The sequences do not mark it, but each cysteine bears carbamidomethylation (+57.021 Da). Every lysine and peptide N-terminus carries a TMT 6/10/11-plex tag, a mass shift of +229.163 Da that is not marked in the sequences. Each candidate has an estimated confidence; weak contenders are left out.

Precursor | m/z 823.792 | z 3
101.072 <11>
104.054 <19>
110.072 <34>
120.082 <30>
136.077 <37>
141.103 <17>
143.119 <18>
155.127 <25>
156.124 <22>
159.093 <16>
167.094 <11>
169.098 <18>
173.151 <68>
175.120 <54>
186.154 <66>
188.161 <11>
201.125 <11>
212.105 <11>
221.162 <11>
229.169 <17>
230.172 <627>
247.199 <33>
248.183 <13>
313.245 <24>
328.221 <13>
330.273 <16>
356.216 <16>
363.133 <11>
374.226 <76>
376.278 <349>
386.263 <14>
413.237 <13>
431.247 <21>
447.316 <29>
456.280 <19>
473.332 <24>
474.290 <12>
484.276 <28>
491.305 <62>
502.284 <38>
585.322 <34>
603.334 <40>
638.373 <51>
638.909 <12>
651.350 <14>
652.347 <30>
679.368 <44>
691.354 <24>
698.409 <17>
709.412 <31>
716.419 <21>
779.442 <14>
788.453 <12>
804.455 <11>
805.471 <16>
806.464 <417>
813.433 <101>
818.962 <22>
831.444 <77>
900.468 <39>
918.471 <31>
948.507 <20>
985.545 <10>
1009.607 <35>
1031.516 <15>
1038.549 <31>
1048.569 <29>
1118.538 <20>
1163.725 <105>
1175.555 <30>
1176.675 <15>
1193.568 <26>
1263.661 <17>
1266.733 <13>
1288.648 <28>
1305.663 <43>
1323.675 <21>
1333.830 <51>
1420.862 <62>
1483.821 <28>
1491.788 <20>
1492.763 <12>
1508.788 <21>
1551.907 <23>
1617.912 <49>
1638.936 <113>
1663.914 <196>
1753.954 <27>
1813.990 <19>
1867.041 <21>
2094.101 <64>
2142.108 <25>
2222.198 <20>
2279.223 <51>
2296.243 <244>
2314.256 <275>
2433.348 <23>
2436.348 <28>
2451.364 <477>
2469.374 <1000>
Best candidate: QGATLDSM[Oxidation]SGLKPAFDK (prob. 99%)
PTMs: oxidation on M8
Formula: C100[13C]12H184N23[15N]3O33S
Bonds covered: 9 of 16
Organism: Cupriavidus necator
Fragment annotation: 376.278 [y1]; 491.305 [y2]; 638.373 [y3]; 709.412 [y4]; 806.464 [y5]; 1163.725 [y6]; 638.909 [y7++]; 1333.830 [y8]; 1420.862 [y9]; 1193.568 [b10]; 1663.914 [b12]; 2094.101 [b16]; 788.453 [y5-H2O]; 818.962 [y11-H2O++]; 1031.516 [b8-H2O]; 1118.538 [b9-H2O]; 1175.555 [b10-H2O]; 1288.648 [b11-H2O]; 1813.990 [b14-H2O]; 1038.549 [b16-H2O++]; 2469.374 [p]; 101.072 [imm(Q)]; 104.054 [imm(M)]; 120.082 [imm(F)]; 230.172 [intact tag]

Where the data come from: Organism of origin: Cupriavidus necator H16. The protease used was trypsin. Spectra from Q Exactive. Fragment m/z values are singly charged equivalents where a charge could be assigned, and as recorded otherwise.